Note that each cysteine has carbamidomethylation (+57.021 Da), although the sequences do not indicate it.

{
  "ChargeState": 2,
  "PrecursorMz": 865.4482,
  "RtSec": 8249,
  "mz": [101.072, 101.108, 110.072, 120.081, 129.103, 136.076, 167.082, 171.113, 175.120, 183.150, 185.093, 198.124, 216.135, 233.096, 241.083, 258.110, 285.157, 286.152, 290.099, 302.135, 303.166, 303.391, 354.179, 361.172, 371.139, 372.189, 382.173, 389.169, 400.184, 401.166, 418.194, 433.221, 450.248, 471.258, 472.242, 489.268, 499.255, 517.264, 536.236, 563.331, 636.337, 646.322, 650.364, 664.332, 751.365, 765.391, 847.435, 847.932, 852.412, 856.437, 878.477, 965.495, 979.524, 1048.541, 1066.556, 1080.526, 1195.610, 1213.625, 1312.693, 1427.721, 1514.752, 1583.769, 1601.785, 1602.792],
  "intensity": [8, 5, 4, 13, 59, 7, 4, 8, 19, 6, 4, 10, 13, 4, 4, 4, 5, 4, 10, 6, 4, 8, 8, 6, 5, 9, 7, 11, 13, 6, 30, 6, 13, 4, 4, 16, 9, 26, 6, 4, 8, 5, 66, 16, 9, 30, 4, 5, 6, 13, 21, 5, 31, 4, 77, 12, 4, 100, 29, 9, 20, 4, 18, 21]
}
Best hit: KSSDVFSTIDSIFQR (99%)
PTMs: none
Elemental formula: C76H120N20O26
Theoretical neutral mass: 1728.8683 Da
Precursor mass error: +7.8 ppm
Source protein: Adenylate kinase 2 (Ak2, Q9U915)
Residues: 218-232
Species: Drosophila melanogaster
Annotation:
* 101.072 = imm Q
* 101.108 = a1
* 120.081 = imm F
* 175.120 = y1
* 198.124 = b2-18
* 216.135 = b2
* 285.157 = b3-18
* 286.152 = y2-17
* 290.099 = SSD internal
* 302.135 = SDV internal
* 303.166 = b3
* 389.169 = SSDV internal
* 400.184 = b4-18
* 401.166 = b4-17
* 418.194 = b4
* 433.221 = y3-17
* 450.248 = y3
* 489.268 = a5
* 499.255 = b5-18
* 517.264 = b5
* 563.331 = y4
* 636.337 = a6
* 646.322 = b6-18
* 650.364 = y5
* 664.332 = b6
* 751.365 = b7
* 765.391 = y6
* 852.412 = b8
* 856.437 = parent-18^2
* 878.477 = y7
* 965.495 = b9
* 979.524 = y8
* 1048.541 = y9-18
* 1066.556 = y9
* 1080.526 = b10
* 1195.610 = y10-18
* 1213.625 = y10
* 1312.693 = y11
* 1427.721 = b13
* 1514.752 = y13
* 1583.769 = y14-18
* 1601.785 = y14
* 1602.792 = y14 iso1

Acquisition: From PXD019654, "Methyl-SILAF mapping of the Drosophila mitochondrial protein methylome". Sample from Drosophila melanogaster. Proteins were proteolysed with trypsin. The technique used to fragment the peptides was HCD.